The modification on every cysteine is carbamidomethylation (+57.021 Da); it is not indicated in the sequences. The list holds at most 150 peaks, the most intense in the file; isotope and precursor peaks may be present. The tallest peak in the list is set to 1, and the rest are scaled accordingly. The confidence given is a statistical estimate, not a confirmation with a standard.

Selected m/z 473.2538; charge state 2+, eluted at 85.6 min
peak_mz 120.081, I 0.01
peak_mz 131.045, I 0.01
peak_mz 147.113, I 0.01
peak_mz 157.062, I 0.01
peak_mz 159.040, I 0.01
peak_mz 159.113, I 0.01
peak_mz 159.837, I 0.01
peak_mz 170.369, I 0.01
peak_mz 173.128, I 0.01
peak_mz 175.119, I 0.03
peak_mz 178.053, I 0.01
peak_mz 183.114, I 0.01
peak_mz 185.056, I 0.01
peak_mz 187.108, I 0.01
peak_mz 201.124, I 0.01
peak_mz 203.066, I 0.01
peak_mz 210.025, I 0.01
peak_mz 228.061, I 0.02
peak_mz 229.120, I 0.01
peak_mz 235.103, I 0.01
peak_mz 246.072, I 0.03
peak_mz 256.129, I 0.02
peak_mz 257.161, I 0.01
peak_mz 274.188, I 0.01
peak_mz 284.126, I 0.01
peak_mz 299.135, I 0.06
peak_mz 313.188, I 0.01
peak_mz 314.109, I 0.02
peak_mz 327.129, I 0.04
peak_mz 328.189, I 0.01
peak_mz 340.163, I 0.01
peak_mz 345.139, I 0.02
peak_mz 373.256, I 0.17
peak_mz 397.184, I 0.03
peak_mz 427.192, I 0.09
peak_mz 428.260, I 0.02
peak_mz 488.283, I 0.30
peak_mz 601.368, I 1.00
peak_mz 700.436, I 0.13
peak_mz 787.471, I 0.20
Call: no peptide assigned
Observed mass: 944.493 Da

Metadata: Sample organism: Homo sapiens. Sample details: clinical group: ovarian cancer metastasis; extract: ECM enrichment, urea solubilization, trypsin digest. Cleavage enzyme: trypsin. Measurements were performed with Q Exactive as the instrument.